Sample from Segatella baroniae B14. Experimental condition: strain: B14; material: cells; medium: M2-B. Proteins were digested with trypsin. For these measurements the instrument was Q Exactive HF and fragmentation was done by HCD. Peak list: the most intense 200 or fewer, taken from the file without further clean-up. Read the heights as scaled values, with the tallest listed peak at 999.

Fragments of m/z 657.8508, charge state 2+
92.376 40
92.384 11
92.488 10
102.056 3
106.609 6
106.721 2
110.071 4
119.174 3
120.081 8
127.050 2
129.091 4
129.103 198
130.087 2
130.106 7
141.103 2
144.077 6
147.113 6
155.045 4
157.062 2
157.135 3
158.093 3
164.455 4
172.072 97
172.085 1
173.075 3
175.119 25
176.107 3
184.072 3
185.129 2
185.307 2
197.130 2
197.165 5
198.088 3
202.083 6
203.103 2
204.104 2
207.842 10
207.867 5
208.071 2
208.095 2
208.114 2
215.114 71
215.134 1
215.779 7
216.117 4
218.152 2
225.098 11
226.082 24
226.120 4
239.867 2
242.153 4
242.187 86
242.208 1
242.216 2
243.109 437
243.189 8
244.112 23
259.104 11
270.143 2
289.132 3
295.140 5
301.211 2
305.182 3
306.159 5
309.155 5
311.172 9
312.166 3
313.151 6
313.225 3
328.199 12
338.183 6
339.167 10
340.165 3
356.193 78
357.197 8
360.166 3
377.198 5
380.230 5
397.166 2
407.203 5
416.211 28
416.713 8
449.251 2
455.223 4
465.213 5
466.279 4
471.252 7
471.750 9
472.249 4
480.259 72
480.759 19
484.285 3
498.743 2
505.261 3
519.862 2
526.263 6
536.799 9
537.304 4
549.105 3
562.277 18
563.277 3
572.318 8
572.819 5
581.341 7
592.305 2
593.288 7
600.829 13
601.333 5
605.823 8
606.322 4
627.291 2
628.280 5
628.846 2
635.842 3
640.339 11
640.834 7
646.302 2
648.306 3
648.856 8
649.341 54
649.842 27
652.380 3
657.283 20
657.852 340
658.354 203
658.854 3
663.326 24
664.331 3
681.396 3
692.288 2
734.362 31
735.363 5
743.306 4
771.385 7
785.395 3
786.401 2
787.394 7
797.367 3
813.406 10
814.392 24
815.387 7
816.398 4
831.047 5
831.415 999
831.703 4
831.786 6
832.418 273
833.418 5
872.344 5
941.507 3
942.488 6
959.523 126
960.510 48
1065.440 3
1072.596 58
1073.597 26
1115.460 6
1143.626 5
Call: NGALKPATGQAMR, confident, 99%
Formula: C54H95N19O17S | Theoretical neutral mass: 1313.6874 Da | Precursor error: -0.3 ppm | Bonds covered: 12 of 12 | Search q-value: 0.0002 | Source protein: Peptidyl-dipeptidase Dcp (dcp, D8DSV3)
Assignments: {"175.119": "y1", "306.159": "y2", "377.198": "y3", "505.261": "y4", "562.277": "y5", "663.326": "y6", "734.362": "y7", "831.415": "y8", "416.211": "y8^2", "480.259": "y9^2", "1072.596": "y10", "536.799": "y10^2", "1143.626": "y11", "572.318": "y11^2", "600.829": "y12^2", "172.072": "b2", "243.109": "b3", "356.193": "b4", "484.285": "b5", "581.341": "b6", "652.380": "b7", "158.093": "y1-17", "289.132": "y2-17", "646.302": "y6-17", "813.406": "y8-18", "814.392": "y8-17", "407.203": "y8-18^2", "941.507": "y9-18", "942.488": "y9-17", "471.252": "y9-18^2", "471.750": "y9-17^2", "155.045": "b2-17", "225.098": "b3-18", "226.082": "b3-17", "338.183": "b4-18", "339.167": "b4-17", "466.279": "b5-18", "144.077": "a2", "215.114": "a3", "328.199": "a4", "649.341": "precursor-17^2", "657.852": "precursor^2", "157.135": "int(AL-28)", "185.129": "int(AL)", "242.187": "int(LK)", "313.225": "int(ALK)", "455.223": "int(PATGQ)", "526.263": "int(PATGQA)", "173.075": "b2 isotope", "216.117": "a3 isotope", "244.112": "b3 isotope", "357.197": "b4 isotope", "416.713": "y8^2 isotope", "472.249": "y9-17^2 isotope", "480.759": "y9^2 isotope", "537.304": "y10^2 isotope", "563.277": "y5 isotope", "572.819": "y11^2 isotope", "601.333": "y12^2 isotope", "649.842": "precursor-17^2 isotope", "658.354": "precursor^2 isotope", "658.854": "precursor^2 2nd isotope", "664.331": "y6 isotope", "735.363": "y7 isotope", "832.418": "y8 isotope", "833.418": "y8 2nd isotope", "1073.597": "y10 isotope"}